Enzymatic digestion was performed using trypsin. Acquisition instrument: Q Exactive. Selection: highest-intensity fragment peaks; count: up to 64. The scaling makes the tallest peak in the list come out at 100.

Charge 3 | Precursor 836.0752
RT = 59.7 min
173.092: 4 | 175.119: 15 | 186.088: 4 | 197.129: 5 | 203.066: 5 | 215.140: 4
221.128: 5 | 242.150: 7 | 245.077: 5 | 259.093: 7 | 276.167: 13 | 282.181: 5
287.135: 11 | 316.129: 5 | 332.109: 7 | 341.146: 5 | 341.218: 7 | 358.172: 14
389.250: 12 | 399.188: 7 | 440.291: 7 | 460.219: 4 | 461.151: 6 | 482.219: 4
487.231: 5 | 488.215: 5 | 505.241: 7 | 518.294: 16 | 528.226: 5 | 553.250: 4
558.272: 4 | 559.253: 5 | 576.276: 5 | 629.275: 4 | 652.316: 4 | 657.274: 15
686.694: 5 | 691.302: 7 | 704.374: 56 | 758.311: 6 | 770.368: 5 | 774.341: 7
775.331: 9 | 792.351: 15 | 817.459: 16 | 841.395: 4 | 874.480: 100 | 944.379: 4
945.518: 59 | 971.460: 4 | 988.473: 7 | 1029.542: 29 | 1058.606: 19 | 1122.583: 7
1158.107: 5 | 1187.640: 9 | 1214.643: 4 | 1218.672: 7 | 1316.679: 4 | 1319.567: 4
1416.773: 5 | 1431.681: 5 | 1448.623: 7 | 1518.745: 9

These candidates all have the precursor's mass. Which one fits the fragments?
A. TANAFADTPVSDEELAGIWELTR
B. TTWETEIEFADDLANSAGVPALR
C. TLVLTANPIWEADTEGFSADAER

A

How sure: confident
Ions assigned: 175.119 y1 | 276.167 y2 | 389.250 y3 | 518.294 y4 | 704.374 y5 | 817.459 y6 | 874.480 y7 | 945.518 y8 | 1058.606 y9 | 1187.640 y10 | 1316.679 y11 | 1518.745 y13 | 173.092 b2 | 287.135 b3 | 358.172 b4 | 505.241 b5 | 576.276 b6 | 691.302 b7 | 792.351 b8 | 988.473 b10 | 1319.567 b13 | 1448.623 b14 | 341.146 b4-NH3 | 487.231 b5-H2O | 488.215 b5-NH3 | 558.272 b6-H2O | 559.253 b6-NH3 | 774.341 b8-H2O | 775.331 b8-NH3 | 971.460 b10-NH3 | 186.088 AN internal | 197.129 PV internal | 203.066 SD internal | 215.140 LT internal | 242.150 LAG internal | 245.077 DE internal | 259.093 EE internal | 316.129 WE internal | 332.109 SDE internal | 399.188 PVSD internal | 461.151 SDEE internal | 657.274 PVSDEE internal